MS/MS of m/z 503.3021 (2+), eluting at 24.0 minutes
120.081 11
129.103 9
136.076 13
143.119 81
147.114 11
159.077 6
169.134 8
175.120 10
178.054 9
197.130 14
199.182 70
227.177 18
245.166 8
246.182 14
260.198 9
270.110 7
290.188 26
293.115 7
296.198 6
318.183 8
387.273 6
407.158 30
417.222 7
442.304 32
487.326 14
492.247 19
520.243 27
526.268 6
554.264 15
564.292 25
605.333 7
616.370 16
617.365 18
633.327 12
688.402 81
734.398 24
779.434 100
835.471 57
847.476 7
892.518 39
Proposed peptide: ILYENIIK (high, 99%)
Chemical formula: C48H80N10O13
Calculated mass: 1004.5906 Da
Error: -1.0 ppm
Matched intensity: 42%
Bonds covered: 7 of 7
Species: Kuenenia stuttgartiensis
Residues the ladder does not order: none
Interpreted peaks:
ion	m/z
y1 +K	147.114
y2 +I	260.198
y4 +NI	487.326
y5 +E	616.370
y6 +Y	779.434
y7 +L	892.518
b2 +IL	227.177
b5 +YEN	633.327
y1-H2O	129.103
a2	199.182
a5	605.333
YEN internal	407.158
LYEN internal	520.243
imm(Y)	136.076

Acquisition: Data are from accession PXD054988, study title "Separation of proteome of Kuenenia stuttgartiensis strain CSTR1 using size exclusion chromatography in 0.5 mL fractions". Biological source: Candidatus Kuenenia stuttgartensis. Sample details: run type: fraction series; strain: CSTR1; material: cell extract; extract: size exclusion fraction F18 (0.5 mL); fraction: F18. The protease used was trypsin. Recorded with HCD fragmentation (instrument: Orbitrap Fusion).